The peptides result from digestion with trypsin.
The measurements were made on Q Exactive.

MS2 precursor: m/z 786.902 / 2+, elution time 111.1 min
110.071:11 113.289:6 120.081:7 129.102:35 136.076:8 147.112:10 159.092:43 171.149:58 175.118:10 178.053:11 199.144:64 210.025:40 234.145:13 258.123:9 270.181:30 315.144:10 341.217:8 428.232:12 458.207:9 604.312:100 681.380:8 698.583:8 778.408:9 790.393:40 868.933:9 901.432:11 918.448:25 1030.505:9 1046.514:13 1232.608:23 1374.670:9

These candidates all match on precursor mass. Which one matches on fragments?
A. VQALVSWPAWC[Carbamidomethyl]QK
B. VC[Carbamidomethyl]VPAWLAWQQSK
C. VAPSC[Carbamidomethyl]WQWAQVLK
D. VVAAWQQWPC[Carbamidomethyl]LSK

D, namely VVAAWQQWPC[Carbamidomethyl]LSK. A count of matched b and y ions gives 1 for A, 2 for B, 1 for C and 10 for D.

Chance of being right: 0.99
Annotation: 147.112 = y1 | 234.145 = y2 | 604.312 = y5 | 790.393 = y6 | 918.448 = y7 | 1046.514 = y8 | 1374.670 = y11 | 199.144 = b2 | 270.181 = b3 | 341.217 = b4 | 129.102 = y1-H2O | 901.432 = y7-NH3 | 171.149 = a2 | 258.123 = internal AW | 315.144 = internal WQ | 428.232 = internal VAAW | 458.207 = internal PC[Carbamidomethyl]LS | 159.092 = imm W